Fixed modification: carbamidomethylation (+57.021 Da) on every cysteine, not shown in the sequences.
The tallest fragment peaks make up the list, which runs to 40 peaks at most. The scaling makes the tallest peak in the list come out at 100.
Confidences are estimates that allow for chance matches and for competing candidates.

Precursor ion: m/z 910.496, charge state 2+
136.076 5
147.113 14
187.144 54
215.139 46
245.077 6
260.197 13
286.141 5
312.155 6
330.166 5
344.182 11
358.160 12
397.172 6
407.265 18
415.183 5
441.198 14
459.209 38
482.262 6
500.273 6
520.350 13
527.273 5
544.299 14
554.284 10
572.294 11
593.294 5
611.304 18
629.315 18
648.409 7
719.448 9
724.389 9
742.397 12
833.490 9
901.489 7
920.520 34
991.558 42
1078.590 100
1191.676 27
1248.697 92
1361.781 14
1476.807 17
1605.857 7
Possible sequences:
* TLEDLGLSASNAQLFIK | very strong, 99%
PTMs: none
Formula: C81H134N20O27
Calculated monoisotopic mass: 1818.9727 Da
Matched intensity: 94%
Backbone bonds with an ion: 15 of 16
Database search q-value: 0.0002
Protein: very-long-chain enoyl-CoA reductase (WBGene00112953, A0A454XKY5)
Position in protein: 62-78
Neutral mass: 1818.977 Da
Order taken from the database: T1-L2
Explained peaks: 147.113 (y1); 187.144 (a2); 215.139 (b2); 245.077 (internal-ED); 260.197 (y2); 286.141 (internal-DLG); 344.182 (b3); 358.160 (internal-LED); 407.265 (y3); 415.183 (internal-EDLG); 441.198 (b4-H2O); 459.209 (b4); 520.350 (y4); 544.299 (a5); 554.284 (b5-H2O); 572.294 (b5); 611.304 (b6-H2O); 629.315 (b6); 648.409 (y5); 719.448 (y6); 724.389 (b7-H2O); 742.397 (b7); 833.490 (y7); 901.489 (parent-H2O++); 920.520 (y8); 991.558 (y9); 1078.590 (y10); 1191.676 (y11); 1248.697 (y12); 1361.781 (y13); 1476.807 (y14); 1605.857 (y15)

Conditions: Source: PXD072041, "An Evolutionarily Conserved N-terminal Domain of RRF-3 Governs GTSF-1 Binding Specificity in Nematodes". Organisms in this study: Caenorhabditis briggsae and Pristionchus pacificus. Conditions of this sample: material: whole animals (gravid adults); genotype: wild type; treatment: IgG control (rabbit IgG); time: adult; extract: immunoprecipitation. Proteins were cut into peptides with trypsin. These are HCD spectra acquired on Q Exactive Plus.